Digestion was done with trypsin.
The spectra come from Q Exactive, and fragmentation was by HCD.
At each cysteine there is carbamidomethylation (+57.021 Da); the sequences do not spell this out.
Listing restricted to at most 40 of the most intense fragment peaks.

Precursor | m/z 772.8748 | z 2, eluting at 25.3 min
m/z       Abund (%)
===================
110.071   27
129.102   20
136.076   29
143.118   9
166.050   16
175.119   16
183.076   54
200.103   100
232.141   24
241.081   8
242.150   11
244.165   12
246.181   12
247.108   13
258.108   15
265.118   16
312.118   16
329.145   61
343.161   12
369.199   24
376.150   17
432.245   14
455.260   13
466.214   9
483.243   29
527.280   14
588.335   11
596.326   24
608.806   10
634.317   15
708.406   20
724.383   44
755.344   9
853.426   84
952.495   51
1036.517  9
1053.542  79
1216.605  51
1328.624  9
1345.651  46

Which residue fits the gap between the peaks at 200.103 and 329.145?
Observed 129.042, residue mass 129.043, matched to glutamate (E).

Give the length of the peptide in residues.
Residues: 13.

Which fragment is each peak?
110.071: H immonium, 136.076: Y immonium, 175.119: y1, 183.076: b2-NH3, 200.103: b2, 232.141: y2, 242.150: QL internal, 247.108: YT-H2O internal, 258.108: QE internal, 265.118: YT internal, 312.118: b3-NH3, 329.145: b3, 369.199: y3, 466.214: y4-NH3, 483.243: y4, 527.280: y9^2+, 596.326: y5, 608.806: y10^2+, 724.383: y6, 853.426: y7, 952.495: y8, 1036.517: y9-NH3, 1053.542: y9, 1216.605: y10, 1328.624: y11-NH3, 1345.651: y11

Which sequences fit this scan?
1. AQEYTVEQLNHGR, probability 0.99

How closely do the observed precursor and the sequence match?
Theoretical m/z 772.8762; mass error -1.9 ppm.

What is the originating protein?
Protein translocase subunit SecF (secF, P0AG95), residues 2 to 14.

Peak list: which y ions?
y1, y2, y3, y4, y5, y6, y7, y8, y9, y10 and y11.